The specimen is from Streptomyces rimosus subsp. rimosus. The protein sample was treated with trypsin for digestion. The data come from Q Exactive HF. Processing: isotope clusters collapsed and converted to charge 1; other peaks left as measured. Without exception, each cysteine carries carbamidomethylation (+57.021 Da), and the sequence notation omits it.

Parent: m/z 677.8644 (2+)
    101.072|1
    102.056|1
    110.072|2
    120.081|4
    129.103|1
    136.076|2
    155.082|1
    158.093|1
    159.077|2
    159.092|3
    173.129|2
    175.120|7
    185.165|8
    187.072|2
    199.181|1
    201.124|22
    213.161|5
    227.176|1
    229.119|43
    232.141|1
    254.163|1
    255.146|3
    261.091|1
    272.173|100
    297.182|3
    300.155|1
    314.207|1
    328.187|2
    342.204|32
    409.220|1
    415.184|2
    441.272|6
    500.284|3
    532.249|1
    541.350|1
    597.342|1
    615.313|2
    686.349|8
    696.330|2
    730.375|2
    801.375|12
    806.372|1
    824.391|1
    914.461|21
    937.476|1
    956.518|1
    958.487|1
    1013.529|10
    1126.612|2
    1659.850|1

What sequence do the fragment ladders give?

A neutral mass of 1353.714 Da follows from the precursor at m/z 677.8644 with charge 2+.

Stepping through the y ions from the C-terminus, beginning from water plus a proton (19.018):
y1 175.120: +156.102 = R
y2 272.173: +97.053 = P
y4 500.284: +228.111 = possibly D + L/I, or E + V, or M + P
y5 615.313: +115.029 = D
y6 686.349: +71.036 = A
y7 801.375: +115.026 = D
y8 914.461: +113.086 = L/I
y9 1013.529: +99.068 = V
y10 1126.612: +113.083 = L/I
Between the last y ion and the whole peptide (MH+): 228.11 = possibly D + L/I, or E + V, or M + P

With a proton (1.007) as the starting point, the b ladder from the N-terminus reads:
b2 229.119: +228.112 = possibly D + L/I, or E + V, or M + P
b3 342.204: +113.085 = L/I
b4 441.272: +99.068 = V

These singly charged ions give only part of the sequence: <228.112>LVLDAD<228.111>PR. I and L are not distinguished.

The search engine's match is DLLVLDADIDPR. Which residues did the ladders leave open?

228.112: DL, 228.111 by calculation
228.111: ID, 228.111 by calculation
Whole peptide: calculated 1353.714 Da, measured 1353.714.

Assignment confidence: 0.99
Marked peaks: 175.120 = y1, 272.173 = y2, 500.284 = y4, 615.313 = y5, 686.349 = y6, 801.375 = y7, 914.461 = y8, 1013.529 = y9, 1126.612 = y10, 229.119 = b2, 342.204 = b3, 441.272 = b4, 158.093 = y1-NH3, 254.163 = y2-H2O, 255.146 = y2-NH3, 201.124 = a2, 314.207 = a3, 159.077 = internal DA-CO, 185.165 = internal LV-CO, 187.072 = internal DA, 199.181 = internal LL-CO, 213.161 = internal LV, 227.176 = internal LL, 300.155 = internal LDA, 328.187 = internal VLD, 415.184 = internal LDAD